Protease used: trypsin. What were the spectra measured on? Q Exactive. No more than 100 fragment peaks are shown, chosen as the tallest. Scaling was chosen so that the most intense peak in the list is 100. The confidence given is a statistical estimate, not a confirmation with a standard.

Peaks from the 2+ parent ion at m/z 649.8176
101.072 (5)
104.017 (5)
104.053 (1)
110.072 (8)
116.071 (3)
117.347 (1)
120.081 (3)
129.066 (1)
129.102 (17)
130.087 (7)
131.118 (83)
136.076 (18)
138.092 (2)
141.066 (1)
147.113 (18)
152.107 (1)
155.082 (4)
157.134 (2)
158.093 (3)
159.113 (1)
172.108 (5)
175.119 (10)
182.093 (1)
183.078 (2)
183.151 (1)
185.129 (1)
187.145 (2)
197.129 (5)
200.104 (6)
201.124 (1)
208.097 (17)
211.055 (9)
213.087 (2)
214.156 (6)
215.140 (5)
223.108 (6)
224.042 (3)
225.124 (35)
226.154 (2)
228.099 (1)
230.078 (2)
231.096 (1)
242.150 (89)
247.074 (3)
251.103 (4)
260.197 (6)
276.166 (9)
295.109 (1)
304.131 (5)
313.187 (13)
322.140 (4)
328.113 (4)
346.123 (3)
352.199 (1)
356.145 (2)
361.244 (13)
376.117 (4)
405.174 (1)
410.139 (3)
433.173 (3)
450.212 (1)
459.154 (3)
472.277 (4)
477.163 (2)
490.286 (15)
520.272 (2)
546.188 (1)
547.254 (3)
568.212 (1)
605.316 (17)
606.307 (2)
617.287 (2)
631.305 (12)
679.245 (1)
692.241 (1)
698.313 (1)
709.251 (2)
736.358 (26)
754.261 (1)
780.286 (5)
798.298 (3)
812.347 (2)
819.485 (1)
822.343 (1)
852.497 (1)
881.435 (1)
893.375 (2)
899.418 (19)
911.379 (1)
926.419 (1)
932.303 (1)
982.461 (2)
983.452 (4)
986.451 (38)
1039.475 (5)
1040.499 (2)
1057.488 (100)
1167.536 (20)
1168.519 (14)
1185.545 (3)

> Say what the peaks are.
Q immonium = 101.072 | M immonium = 104.053 | y_1-H2O = 129.102 | y_1-NH3 = 130.087 | Y immonium = 136.076 | y_1 = 147.113 | int(QA-CO) = 172.108 | int(TL-CO) = 187.145 | int(TL-H2O) = 197.129 | int(QA) = 200.104 | int(ET-H2O) = 213.087 | a_2 = 214.156 | int(TL) = 215.140 | int(SY-CO) = 223.108 | b_2-NH3 = 225.124 | int(ET) = 231.096 | b_2 = 242.150 | int(MD) = 247.074 | int(SY) = 251.103 | y_2 = 260.197 | int(YM) = 295.109 | int(ASY-H2O) = 304.131 | b_3 = 313.187 | int(ASY) = 322.140 | int(DET-H2O) = 328.113 | int(DET) = 346.123 | y_3 = 361.244 | int(MDE) = 376.117 | int(YMD) = 410.139 | y_7^2 = 450.212 | y_4-H2O = 472.277 | int(MDET) = 477.163 | y_4 = 490.286 | y_5 = 605.316 | y_6 = 736.358 | y_7 = 899.418 | y_8 = 986.451 | y_9-H2O = 1039.475 | y_9 = 1057.488 | y_10-H2O = 1167.536 | y_10-NH3 = 1168.519 | y_10 = 1185.545

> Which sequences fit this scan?
LQASYMDETLK
Chance of being right: 0.99